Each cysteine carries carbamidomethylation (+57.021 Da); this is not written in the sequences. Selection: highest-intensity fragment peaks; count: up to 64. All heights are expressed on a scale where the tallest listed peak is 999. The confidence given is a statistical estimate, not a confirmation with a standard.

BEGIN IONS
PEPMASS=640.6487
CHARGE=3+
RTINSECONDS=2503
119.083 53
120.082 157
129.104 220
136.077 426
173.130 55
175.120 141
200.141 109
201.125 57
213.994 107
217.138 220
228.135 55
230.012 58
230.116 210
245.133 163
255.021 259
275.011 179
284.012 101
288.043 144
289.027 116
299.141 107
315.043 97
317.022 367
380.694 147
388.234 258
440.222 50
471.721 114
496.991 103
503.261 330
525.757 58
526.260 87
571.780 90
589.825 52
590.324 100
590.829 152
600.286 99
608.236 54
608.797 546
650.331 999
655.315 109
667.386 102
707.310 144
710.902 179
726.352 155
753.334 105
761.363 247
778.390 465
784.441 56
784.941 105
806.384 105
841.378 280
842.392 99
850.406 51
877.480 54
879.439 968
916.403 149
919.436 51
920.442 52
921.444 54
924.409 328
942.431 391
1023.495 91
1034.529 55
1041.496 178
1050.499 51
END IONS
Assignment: KYYEAADTVTQFDNVR (near certain, 99%)
Modifications: none | Formula: C85H126N22O29 | Theoretical neutral mass: 1918.9061 Da | Matched intensity: 53% | Bond coverage: 10 of 15 | Protein match: SWI/SNF complex subunit SMARCC2 (SMARCC2, Q8TAQ2) | Protein's organism: Homo sapiens | Precursor neutral mass: 1918.924 Da
Marked peaks:
120.082  Imm-F
136.077  Imm-Y
173.130  int(TV-CO)
175.120  y1
201.125  int(TV)
230.116  int(TQ)
380.694  y6-H2O 2+
388.234  y3
440.222  y7 2+
471.721  b8 2+
503.261  y4
571.780  b10 2+
650.331  y5
655.315  b5
726.352  b6
761.363  y6-NH3
778.390  y6
841.378  b7
879.439  y7
942.431  b8
1023.495  b9-H2O
1041.496  b9

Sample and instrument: Sample: Homo sapiens. The fragmentation method was HCD.